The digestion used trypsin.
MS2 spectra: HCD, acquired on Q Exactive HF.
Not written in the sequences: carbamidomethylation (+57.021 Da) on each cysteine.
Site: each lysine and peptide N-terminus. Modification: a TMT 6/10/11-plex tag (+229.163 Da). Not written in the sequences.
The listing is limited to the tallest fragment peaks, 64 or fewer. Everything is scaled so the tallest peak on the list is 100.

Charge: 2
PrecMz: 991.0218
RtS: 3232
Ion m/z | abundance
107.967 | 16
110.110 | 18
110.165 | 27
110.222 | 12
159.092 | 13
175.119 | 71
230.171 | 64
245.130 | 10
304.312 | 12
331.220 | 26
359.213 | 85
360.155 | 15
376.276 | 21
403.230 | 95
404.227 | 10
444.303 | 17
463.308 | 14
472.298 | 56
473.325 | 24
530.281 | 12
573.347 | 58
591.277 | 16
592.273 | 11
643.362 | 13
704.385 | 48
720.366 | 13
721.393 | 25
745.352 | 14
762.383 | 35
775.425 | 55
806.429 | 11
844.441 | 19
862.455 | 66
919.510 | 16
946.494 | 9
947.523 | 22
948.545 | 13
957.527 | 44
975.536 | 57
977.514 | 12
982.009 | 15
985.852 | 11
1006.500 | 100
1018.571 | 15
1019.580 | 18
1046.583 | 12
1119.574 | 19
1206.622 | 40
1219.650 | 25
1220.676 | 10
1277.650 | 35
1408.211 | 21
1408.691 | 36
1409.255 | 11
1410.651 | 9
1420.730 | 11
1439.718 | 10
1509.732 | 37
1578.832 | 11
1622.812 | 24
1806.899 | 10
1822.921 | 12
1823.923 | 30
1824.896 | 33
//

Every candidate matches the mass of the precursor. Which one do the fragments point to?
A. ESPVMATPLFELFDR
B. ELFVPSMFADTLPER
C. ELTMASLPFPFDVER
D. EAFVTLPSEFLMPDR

C - ELTMASLPFPFDVER. For the b and y ions, the match counts are 5 for A, 6 for B, 20 for C and 4 for D.

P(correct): 0.99
Interpreted peaks:
- y1, 175.119
- whole tag, 230.171
- int. PF, 245.130
- a1, 331.220
- b1, 359.213
- int. PFD, 360.155
- y3, 403.230
- a2, 444.303
- b2, 472.298
- b3, 573.347
- b4, 704.385
- y6-17, 745.352
- y6, 762.383
- b5, 775.425
- b6-18, 844.441
- b6, 862.455
- b7-18, 957.527
- b7, 975.536
- precursor-18^2, 982.009
- y8, 1006.500
- y9, 1119.574
- y10, 1206.622
- b9, 1219.650
- y11, 1277.650
- y12, 1408.691
- y13, 1509.732
- b12, 1578.832
- y14, 1622.812
- b14, 1806.899